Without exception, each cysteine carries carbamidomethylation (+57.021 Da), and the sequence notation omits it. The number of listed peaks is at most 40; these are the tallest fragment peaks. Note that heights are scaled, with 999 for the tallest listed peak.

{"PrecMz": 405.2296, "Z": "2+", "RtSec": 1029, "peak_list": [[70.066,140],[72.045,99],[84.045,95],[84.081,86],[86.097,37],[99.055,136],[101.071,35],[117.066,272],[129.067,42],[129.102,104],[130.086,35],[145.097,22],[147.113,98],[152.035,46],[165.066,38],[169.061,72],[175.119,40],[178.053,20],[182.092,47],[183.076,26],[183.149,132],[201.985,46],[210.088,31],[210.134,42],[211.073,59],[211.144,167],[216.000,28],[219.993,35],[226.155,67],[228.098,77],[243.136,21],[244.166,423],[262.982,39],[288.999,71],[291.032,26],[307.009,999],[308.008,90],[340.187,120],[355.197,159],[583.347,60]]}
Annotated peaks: imm(P) = 70.066, imm(E-H2O) = 84.045, imm(K-NH3) = 84.081, y1-H2O = 129.102, y1-NH3 = 130.086, y1 = 147.113, y2-H2O = 226.155, y2 = 244.166, b3 = 355.197, y5 = 583.347
ID: EPKPNPK, probable, 90%
Modifications: none | Monoisotopic mass: 808.4443 Da | Mass error: +0.4 ppm | Matched intensity: 30% | Protein match: RAS protein activator like-3 (Rasal3, Q8C2K5) | Position in protein: 123-129 | Species: Mus musculus | Peptide ends: one end was not made by the enzyme

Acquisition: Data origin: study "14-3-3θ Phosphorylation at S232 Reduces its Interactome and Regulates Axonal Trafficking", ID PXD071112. The material is from Mus musculus. Sample conditions: material: cerebral cortex; genotype: 14-3-3θ S232D knock-in; sex: female; time: 3 months of age; extract: anti-14-3-3θ immunoprecipitation. The peptides come from proteins digested with trypsin. Instrument: LTQ Orbitrap Velos, HCD.